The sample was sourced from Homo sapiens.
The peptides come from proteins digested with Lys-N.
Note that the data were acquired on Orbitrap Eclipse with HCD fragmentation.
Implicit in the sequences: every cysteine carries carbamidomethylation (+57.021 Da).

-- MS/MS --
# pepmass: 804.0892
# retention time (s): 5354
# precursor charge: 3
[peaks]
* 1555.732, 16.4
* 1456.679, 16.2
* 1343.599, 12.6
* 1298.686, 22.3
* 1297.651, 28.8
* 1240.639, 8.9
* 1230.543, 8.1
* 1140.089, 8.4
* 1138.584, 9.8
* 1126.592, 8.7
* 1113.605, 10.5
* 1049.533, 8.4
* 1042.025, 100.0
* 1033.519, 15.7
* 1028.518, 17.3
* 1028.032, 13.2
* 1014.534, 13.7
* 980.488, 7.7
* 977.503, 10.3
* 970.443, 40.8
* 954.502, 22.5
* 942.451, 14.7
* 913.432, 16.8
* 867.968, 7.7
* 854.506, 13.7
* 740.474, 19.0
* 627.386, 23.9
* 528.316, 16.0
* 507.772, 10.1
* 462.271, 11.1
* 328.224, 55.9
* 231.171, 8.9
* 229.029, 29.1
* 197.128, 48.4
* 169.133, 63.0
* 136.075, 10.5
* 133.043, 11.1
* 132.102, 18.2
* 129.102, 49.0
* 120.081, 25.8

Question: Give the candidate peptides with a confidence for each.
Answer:
- KQATVVLNCVGPYRFYGEPVI, 98%

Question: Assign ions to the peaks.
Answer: {"132.102": "y1", "231.171": "y2", "328.224": "y3", "1240.639": "y10", "1297.651": "y11", "528.316": "b5", "627.386": "b6", "740.474": "b7", "854.506": "b8", "1014.534": "b9", "507.772": "b9++", "1113.605": "b10", "977.503": "b17++", "1042.025": "b18++", "1140.089": "b20++", "120.081": "b2-H2O++", "1033.519": "b18-NH3++", "169.133": "internal PV-CO", "197.128": "internal PV", "133.043": "imm(C(cam))", "136.075": "imm(Y)"}

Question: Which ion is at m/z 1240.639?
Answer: m/z 1240.639: y10, the last 10 residues (PYRFYGEPVI), charge 1+.

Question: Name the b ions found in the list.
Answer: b5, b6, b7, b8, b9, b10, b17, b18 and b20.

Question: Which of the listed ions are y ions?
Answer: y1, y2, y3, y10 and y11.

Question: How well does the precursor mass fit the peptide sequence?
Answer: We calculate m/z 804.0911, so the error is -2.4 ppm.